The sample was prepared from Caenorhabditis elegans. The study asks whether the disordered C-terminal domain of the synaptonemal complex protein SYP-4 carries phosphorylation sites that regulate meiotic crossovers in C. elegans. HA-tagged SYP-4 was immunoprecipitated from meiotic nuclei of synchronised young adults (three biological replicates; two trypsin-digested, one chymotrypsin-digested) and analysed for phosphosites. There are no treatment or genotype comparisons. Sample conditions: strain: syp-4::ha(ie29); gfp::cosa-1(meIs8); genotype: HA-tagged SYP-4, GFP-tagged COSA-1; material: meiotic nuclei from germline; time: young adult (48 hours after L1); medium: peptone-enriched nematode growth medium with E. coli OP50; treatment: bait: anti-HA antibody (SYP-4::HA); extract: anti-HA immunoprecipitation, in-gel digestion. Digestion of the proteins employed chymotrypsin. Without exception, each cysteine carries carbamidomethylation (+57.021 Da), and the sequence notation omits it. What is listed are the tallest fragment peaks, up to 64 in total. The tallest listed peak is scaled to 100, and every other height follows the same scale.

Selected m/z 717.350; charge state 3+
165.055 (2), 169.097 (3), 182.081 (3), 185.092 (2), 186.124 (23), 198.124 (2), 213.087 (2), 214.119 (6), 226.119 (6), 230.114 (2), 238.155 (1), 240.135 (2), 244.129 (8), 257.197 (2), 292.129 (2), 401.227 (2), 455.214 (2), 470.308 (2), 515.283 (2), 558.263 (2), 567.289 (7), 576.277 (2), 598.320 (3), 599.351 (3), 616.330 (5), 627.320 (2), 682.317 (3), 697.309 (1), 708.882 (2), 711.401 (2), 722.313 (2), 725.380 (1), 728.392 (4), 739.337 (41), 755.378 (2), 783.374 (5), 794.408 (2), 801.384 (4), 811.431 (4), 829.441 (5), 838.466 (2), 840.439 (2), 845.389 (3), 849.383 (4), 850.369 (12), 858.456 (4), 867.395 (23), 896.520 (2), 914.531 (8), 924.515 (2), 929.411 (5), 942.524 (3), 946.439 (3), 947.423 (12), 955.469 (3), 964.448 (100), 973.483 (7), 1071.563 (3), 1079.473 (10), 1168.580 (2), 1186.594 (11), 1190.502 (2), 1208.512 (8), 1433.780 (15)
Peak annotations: 182.081 y1; 567.289 y4; 682.317 y5; 739.337 y6; 867.395 y7; 964.448 y8; 1079.473 y9; 1208.512 y10; 214.119 b2; 470.308 b4; 599.351 b5; 728.392 b6; 829.441 b7; 942.524 b8; 1071.563 b9; 1186.594 b10; 292.129 y2-H2O; 722.313 y6-NH3; 849.383 y7-H2O; 850.369 y7-NH3; 946.439 y8-H2O; 947.423 y8-NH3; 1190.502 y10-H2O; 811.431 b7-H2O; 924.515 b8-H2O; 1168.580 b10-H2O; 783.374 b14-H2O^2; 186.124 a2; 914.531 a8; 185.092 DP-CO internal; 198.124 PQ-CO internal; 213.087 DP internal; 226.119 PQ internal; 230.114 TQ internal; 257.197 KK internal; 455.214 IEDP internal; 515.283 KKEE internal
Proposed sequence: NVKKEETIEDPQGDRTQY
Confidence in the match: 0.99
Molecular formula: C90H144N26O35 | Intensity explained: 79% | Backbone bonds with an ion: 13 of 17 | Protein: DNA-directed RNA polymerase III subunit RPC3 (let-611, Q8IG67) | Neutral mass: 2149.028 Da